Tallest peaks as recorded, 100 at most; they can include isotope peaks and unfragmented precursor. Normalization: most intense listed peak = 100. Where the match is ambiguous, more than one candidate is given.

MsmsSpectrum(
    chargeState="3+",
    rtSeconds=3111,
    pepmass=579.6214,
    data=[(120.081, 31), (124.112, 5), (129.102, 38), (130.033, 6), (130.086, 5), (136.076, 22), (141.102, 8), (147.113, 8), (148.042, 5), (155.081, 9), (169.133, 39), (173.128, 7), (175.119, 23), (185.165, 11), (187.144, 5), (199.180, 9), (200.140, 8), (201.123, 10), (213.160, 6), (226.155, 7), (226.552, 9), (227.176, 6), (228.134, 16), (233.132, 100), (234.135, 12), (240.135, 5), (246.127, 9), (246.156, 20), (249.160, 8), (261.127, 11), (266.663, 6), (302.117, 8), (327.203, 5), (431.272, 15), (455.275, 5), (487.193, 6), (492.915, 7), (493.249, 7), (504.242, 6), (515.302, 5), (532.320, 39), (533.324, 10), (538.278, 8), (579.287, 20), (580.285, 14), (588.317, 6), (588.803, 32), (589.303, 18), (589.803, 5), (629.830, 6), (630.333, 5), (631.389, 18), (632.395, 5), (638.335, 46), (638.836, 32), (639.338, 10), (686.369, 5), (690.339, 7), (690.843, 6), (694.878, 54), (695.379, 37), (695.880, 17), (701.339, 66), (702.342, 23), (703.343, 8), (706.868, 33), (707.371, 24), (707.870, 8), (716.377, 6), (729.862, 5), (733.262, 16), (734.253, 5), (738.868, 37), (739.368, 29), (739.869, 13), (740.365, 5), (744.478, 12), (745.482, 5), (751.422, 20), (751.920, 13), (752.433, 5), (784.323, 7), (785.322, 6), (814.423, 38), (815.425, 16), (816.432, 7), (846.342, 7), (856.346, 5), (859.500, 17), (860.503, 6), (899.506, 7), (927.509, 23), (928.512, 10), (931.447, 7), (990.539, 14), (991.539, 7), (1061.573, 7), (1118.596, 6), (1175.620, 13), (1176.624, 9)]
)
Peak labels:
y1: 175.119
y4: 431.272
y5: 532.320
y5++: 266.663
y6: 631.389
y7: 744.478
y8: 859.500
y9: 990.539
y10: 1061.573
y11: 1118.596
y12: 1175.620
y12++: 588.317
y14++: 690.339
y15++: 738.868
y15+++: 492.915
b2: 261.127
y15-CH4SO++: 706.868
y15-H2O++: 729.862
a2: 233.132
internal PGM(+15.99): 302.117
internal PGM(+15.99)GGA: 487.193
a2 13C: 234.135
y15+++ 13C: 493.249
y5 13C: 533.324
y6 13C: 632.395
y14++ 13C: 690.843
y15-CH4SO++ 13C: 707.371
y15-CH4SO++ 13C2: 707.870
y15++ 13C: 739.368
y15++ 13C2: 739.869
y15++ 13C3: 740.365
y7 13C: 745.482
y8 13C: 860.503
y9 13C: 991.539
y12 13C: 1176.624
Sequences that fit: {"M(+15.99)IPGM(+15.99)GGAMDLVTGAKR": "98%"}
Modified residues: oxidation on M1 and oxidation on M5
Theoretical neutral mass: 1735.8419 Da
Intensity explained: 36%
Organism: Fervidobacterium pennivorans
Precursor neutral mass: 1735.842 Da
Order not fixed by the main ion series: M1-I2, G4-M5, G14-K16

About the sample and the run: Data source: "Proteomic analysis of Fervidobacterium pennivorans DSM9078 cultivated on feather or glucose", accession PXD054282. Taxonomy: Fervidobacterium pennivorans DSM 9078. The protease here was trypsin. Tandem mass spectra were obtained on Orbitrap Exploris 480.